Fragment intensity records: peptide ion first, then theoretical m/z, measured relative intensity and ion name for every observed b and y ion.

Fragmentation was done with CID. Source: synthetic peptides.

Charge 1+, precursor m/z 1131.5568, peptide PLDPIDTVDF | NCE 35
326.1711  29 [b3]
423.2238  3 [b4]
481.2293  1 [y4]
536.3079  25 [b5]
596.2562  3 [y5]
651.3348  70 [b6]
752.3825  27 [b7]
806.3931  59 [y7]
851.4509  71 [b8]
921.4200  9 [y8]
966.4778  100 [b9]
1034.5040  2 [y9]

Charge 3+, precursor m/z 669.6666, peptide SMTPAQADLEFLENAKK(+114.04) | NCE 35
219.0798  4 [b2]
261.1557  4 [y1]
320.1275  11 [b3]
389.2507  4 [y2]
408.7323  2 [y6^2]
460.2878  3 [y3]
482.2665  3 [y7^2]
546.7878  1 [y8^2]
574.3307  8 [y4]
603.3299  1 [y9^2]
616.2759  1 [b6]
660.8433  4 [y10^2]
696.3619  3 [y11^2]
703.3734  11 [y5]
760.3912  2 [y12^2]
795.9097  5 [y13^2]
802.3400  1 [b8]
816.4574  3 [y6]
844.4361  64 [y14^2]
873.9220  2 [b16^2]
894.9600  100 [y15^2]

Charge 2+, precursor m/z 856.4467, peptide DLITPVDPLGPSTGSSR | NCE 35
342.2024  10 [b3]
406.2045  4 [y4]
443.2500  34 [b4]
507.2521  2 [y5]
537.2647  1 [y11^2]
540.3028  1 [b5]
635.3253  78 [y13^2]
639.3712  9 [b6]
685.8492  96 [y14^2]
691.3369  18 [y7]
742.3912  13 [y15^2]
748.3584  31 [y8]
754.3981  16 [b7]
798.9332  2 [y16^2]
958.4952  58 [y10]
964.5350  19 [b9]
1021.5565  11 [b10]
1073.5222  31 [y11]
1172.5906  3 [y12]
1205.6412  1 [b12]
1269.6433  100 [y13]
1306.6890  2 [b13]
1370.6910  23 [y14]